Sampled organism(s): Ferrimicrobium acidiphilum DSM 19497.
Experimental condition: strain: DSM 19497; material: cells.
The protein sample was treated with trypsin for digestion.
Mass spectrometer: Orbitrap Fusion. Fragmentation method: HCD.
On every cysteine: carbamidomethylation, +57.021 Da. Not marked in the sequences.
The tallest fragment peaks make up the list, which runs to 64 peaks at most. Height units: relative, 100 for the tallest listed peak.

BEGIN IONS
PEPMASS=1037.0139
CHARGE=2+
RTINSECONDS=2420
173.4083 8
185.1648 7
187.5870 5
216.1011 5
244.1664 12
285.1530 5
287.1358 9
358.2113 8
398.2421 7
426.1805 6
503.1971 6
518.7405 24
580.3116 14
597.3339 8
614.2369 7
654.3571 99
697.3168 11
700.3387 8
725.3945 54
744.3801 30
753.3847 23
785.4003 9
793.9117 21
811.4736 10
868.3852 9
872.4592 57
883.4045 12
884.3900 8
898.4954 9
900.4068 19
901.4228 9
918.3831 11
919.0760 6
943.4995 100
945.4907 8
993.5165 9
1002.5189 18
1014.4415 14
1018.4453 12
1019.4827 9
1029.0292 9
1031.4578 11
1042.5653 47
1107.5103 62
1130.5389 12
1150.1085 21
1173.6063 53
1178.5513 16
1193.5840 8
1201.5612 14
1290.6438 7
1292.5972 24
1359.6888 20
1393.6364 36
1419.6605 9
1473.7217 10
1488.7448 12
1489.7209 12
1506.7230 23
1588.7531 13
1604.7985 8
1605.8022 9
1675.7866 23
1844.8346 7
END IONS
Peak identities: y2 at 244.1664 | y3 at 358.2113 | y6 at 654.3571 | y7 at 725.3945 | y8 at 872.4592 | y9 at 943.4995 | y10 at 1042.5653 | y11 at 1173.6063 | y12 at 1359.6888 | y13 at 1473.7217 | y14 at 1588.7531 | y15 at 1675.7866 | b4 at 398.2421 | b8 at 900.4068 | b9 at 1031.4578 | b10 at 1130.5389 | b11 at 1201.5612 | b13 at 1419.6605 | b7-17 at 697.3168 | b8-17 at 883.4045 | b9-17 at 1014.4415 | a2 at 185.1648 | internal VGQ at 285.1530
Sequence: IVGQSDNWMVAFAPAQNPK (99%)
Modified residues: none
Chemical formula: C93H141N25O27S
Matched intensity: 53%
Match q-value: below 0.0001
Neutral mass: 2072.013 Da
Specificity: one end was not made by the enzyme